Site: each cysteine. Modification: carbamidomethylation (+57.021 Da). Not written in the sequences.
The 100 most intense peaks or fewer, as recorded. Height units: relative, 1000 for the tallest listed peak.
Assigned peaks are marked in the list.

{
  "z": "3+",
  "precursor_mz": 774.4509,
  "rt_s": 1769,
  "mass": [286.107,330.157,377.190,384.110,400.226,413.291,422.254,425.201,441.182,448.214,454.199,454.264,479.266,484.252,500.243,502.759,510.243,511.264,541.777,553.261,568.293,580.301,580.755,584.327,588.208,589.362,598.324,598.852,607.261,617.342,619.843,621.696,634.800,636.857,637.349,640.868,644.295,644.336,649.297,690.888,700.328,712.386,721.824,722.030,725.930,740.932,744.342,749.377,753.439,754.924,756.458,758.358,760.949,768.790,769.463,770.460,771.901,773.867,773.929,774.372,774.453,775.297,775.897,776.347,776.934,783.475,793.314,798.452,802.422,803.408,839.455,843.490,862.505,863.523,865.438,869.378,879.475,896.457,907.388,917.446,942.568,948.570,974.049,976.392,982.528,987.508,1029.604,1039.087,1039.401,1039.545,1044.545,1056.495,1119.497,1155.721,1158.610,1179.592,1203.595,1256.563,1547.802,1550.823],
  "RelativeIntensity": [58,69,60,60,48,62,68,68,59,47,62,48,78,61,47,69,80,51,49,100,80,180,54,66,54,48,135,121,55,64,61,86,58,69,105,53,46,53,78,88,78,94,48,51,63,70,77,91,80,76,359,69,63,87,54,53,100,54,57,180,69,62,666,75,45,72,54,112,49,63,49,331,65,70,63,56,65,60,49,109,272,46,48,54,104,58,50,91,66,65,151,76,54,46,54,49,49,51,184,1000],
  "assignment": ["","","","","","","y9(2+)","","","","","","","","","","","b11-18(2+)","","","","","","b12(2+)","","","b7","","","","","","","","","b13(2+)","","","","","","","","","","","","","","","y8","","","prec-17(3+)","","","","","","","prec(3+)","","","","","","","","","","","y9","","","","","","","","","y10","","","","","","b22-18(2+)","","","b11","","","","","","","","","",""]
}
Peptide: VGDGVAVKPTDKIVVSPAAGTIVK (confidence 90%)
Mods: none | Bond coverage: 7 of 23 | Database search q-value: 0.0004 | From protein: PTS system N-acetylglucosamine-specific EIICBA component (nagE, P09323) | Protein's organism: Escherichia coli | Termini: one end was not made by the enzyme | Residues whose order the peaks leave open: V1-V7, K8-D11, P17-K24

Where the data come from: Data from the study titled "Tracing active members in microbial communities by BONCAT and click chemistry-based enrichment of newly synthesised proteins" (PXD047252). Organisms in this study: Saccharomyces cerevisiae and Escherichia coli str. K-12 substr. W3110. The sample: extract: newly synthesised protein eluate (amino acid-blocked streptavidin beads). Digestion protease: trypsin. The instrument used was Bruker Daltonics timsTOF series.